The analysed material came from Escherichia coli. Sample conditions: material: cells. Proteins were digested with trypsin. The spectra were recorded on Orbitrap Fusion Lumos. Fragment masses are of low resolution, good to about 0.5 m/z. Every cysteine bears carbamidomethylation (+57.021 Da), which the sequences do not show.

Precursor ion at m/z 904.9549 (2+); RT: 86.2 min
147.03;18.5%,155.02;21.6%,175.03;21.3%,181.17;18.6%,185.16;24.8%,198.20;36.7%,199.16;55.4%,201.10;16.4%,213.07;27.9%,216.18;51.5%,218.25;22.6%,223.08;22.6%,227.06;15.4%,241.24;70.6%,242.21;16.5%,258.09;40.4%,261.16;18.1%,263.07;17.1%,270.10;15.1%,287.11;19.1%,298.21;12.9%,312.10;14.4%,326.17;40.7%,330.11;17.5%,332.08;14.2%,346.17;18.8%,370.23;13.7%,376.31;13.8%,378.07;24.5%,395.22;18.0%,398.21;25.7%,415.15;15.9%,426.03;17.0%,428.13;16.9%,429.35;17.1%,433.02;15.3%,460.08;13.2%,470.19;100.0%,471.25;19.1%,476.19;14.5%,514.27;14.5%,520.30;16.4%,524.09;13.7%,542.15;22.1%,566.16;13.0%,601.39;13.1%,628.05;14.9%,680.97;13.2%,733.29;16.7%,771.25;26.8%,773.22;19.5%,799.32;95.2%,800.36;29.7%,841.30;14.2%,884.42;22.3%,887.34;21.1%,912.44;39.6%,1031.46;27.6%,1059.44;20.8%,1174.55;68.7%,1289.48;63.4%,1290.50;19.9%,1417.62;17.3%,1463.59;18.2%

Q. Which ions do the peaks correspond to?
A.
- y(1), 147.03
- y(2)-NH3, 201.10
- y(2), 218.25
- b(2), 258.09
- y(3), 346.17
- b(4), 470.19
- b(4) iso1, 471.25
- y(5), 520.30
- b(5)-NH3, 566.16
- y(7)-NH3, 733.29
- b(7), 799.32
- b(7) iso1, 800.36
- a(8), 884.42
- b(8), 912.44
- b(9), 1059.44
- b(10), 1174.55
- b(11), 1289.48
- b(11) iso1, 1290.50
- b(13), 1463.59

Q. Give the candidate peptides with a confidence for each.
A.
* TRPDLSEIFDDSSKAK (almost certain, 99%)

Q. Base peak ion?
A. m/z 470.19 is due to b(4), that is, the first 4 residues (TRPD), charge 1+.